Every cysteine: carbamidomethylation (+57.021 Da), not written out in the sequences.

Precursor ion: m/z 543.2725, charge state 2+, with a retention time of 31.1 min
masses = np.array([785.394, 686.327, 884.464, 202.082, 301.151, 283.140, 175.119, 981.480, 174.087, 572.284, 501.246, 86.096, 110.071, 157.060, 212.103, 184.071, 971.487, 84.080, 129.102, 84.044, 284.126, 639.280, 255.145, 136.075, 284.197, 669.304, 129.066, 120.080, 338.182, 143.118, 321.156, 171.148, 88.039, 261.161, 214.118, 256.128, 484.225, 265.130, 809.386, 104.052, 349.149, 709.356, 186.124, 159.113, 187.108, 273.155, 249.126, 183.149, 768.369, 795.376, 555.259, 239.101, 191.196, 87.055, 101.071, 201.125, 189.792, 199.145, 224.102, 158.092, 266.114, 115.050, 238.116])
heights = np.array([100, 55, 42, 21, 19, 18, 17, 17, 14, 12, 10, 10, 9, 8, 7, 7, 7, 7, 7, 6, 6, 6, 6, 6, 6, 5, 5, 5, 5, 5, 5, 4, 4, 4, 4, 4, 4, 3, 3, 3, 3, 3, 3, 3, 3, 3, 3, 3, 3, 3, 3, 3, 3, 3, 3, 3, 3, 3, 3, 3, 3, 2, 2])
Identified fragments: 175.119 y1+ +R, 338.182 y2+ +Y, 501.246 y3+ +Y, 572.284 y4+ +A, 686.327 y5+ +N, 785.394 y6+ +V, 884.464 y7+ +V, 971.487 y8+ +S, 202.082 b2+ +NS, 301.151 b3+ +V, 158.092 y1-NH3+, 321.156 y2-NH3+, 555.259 y4-NH3+, 669.304 y5-NH3+, 768.369 y6-NH3+, 184.071 b2-H2O+, 283.140 b3-H2O+, 284.126 b3-NH3+, 87.055 a1+, 174.087 a2+, 273.155 a3+, 159.113 SV-CO internal, 171.148 VV-CO internal, 186.124 VN-CO internal, 187.108 SV internal, 199.145 VV internal, 214.118 VN internal, 349.149 NAY internal, 136.075 imm. Y
Top hit: NSVVNAYYR
Confidence: 99%
PTMs: none
Chemical formula: C48H72N14O15
From protein: Uncharacterized protein (TGME49_266435, S8G7E2)
Location: 3112-3120
Precursor neutral mass: 1084.530 Da
Order not shown by the fragments: none

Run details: The specimen is from Toxoplasma gondii ME49. Recorded for this sample: strain: ME49; extract: in-gel tryptic digest. The proteins were cleaved with trypsin. Instrument of acquisition: Orbitrap Eclipse.